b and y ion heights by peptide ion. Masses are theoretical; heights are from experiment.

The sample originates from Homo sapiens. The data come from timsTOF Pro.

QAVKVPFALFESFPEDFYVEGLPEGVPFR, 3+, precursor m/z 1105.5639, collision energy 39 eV
200.103 35 b2+
401.216 49 y7++
419.240 29 y3+
427.266 22 b4+
477.792 4 b9++
526.335 23 b5+
551.326 35 b10++
575.330 39 y5+
615.848 29 b11++
659.364 39 b12++
681.856 11 y12++
704.373 36 y6+
732.898 34 b13++
770.456 18 b7+
801.425 100 y7+
841.493 14 b8+
845.946 43 b15++
914.509 19 y8+
925.952 40 y16++
954.577 15 b9+
971.531 36 y9+
976.993 23 b17++
999.486 23 y17++
1058.525 33 b18++
1100.573 62 y10+
1107.523 25 y19++
1108.059 26 b19++
1172.580 27 b20++
1199.642 35 y11+
1201.091 25 b21++
1230.688 23 b11+
1257.633 22 b22++
1273.118 9 y22++
1317.720 19 b12+
1362.705 11 y12+
1395.178 27 y24++
1399.192 31 b25++
1448.726 24 b26++
1464.789 9 b13+
1509.774 18 y13+

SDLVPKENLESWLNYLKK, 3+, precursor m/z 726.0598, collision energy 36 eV
275.208 58 y2+
316.150 83 b3+
415.219 74 b4+
442.230 64 b8++
482.784 72 y7++
498.772 100 b9++
512.271 32 b5+
551.355 55 y4+
563.293 75 b10++
590.822 87 y9++
647.364 49 y10++
665.398 54 y5+
778.482 19 y6+
832.954 51 y13++
881.480 74 y14++
883.452 31 b8+
931.015 38 y15++
964.561 67 y7+
1051.594 31 y8+
1125.579 33 b10+
1180.636 46 y9+
1212.611 62 b11+

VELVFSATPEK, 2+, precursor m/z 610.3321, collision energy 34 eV
229.118 71 b2+
342.202 13 b3+
373.208 44 y3+
441.271 42 b4+
474.256 43 y4+
545.293 95 y5+
632.325 100 y6+
779.393 51 y7+
847.456 18 b8+
878.462 38 y8+
991.546 54 y9+
1120.589 44 y10+

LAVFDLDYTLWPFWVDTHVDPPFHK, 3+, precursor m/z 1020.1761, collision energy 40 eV
546.292 28 b5+
625.346 74 y5+
740.373 15 y6+
774.403 40 b7+
861.425 48 y14++
954.465 75 y15++
1011.007 100 y16++
1314.632 75 y21++

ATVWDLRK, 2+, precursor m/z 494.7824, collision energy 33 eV
303.214 29 y2+
416.298 100 y3+
458.240 21 b4+
531.325 30 y4+
686.351 40 b6+
717.404 85 y5+
816.473 72 y6+
917.520 4 y7+

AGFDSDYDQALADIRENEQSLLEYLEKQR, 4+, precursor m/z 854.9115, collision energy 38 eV
391.161 100 b4+
478.193 49 b5+
483.256 22 y7++
560.315 34 y4+
593.220 51 b6+
673.399 32 y5+
703.886 66 y11++
768.407 77 y12++
836.462 60 y6+
871.310 13 b8+
965.505 6 y7+
999.369 29 b9+
1078.589 32 y8+
1117.574 34 y18++
1170.025 91 b21++
1174.116 46 y19++
1209.635 43 y20++
1278.705 44 y10+
1644.786 5 y27++

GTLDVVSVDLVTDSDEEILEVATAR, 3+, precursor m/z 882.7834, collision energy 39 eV
387.187 58 b4+
418.241 82 y4+
486.256 22 b5+
517.309 44 y5+
585.324 100 b6+
646.352 57 y6+
672.356 52 b7+
759.436 87 y7+
824.407 51 y15++
872.520 60 y8+
886.452 63 b9+
999.536 50 b10+
1001.563 34 y9+
1098.604 23 b11+
1332.664 59 y12+

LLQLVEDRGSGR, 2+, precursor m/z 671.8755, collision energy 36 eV
227.175 38 b2+
355.234 97 b3+
376.194 100 y4+
532.295 86 y5+
567.386 73 b5+
647.322 47 y6+
696.429 74 b6+
875.433 53 y8+
967.557 38 b8+
1116.576 75 y10+

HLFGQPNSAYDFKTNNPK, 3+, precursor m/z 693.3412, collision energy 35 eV
251.150 62 b2+
424.735 78 y7++
441.217 100 b8++
472.251 20 y4+
573.299 95 y5+
583.299 35 b5+
642.815 83 y11++
680.352 40 b6+
748.362 53 y13++
794.394 41 b7+
803.886 21 b14++
848.462 65 y7+
860.908 38 b15++
914.437 73 y16++
917.929 59 b16++
952.464 42 b9+
963.489 63 y8+
1126.553 50 y9+
1377.622 15 b12+

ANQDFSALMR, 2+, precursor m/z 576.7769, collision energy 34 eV
419.243 100 y3+
490.281 63 y4+
577.313 65 y5+
663.273 52 b6+
724.381 44 y6+
839.408 14 y7+
967.467 45 y8+

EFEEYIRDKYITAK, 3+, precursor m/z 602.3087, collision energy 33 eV
319.198 56 y3+
497.788 73 y8++
554.330 44 y9++
595.345 49 y5+
635.861 100 y10++
700.383 58 y11++
764.904 47 y12++
838.438 83 y13++
838.467 57 y7+
1082.479 54 b8+

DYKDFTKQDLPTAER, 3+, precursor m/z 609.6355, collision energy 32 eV
465.238 56 y8++
476.246 69 y4+
529.285 61 y9++
571.262 100 b9++
573.299 50 y5+
653.344 75 y11++
669.288 22 b5+
686.383 26 y6+
710.857 72 y12++
770.336 40 b6+
774.904 68 y13++
801.410 40 y7+
898.430 51 b7+
929.469 53 y8+
1141.516 47 b9+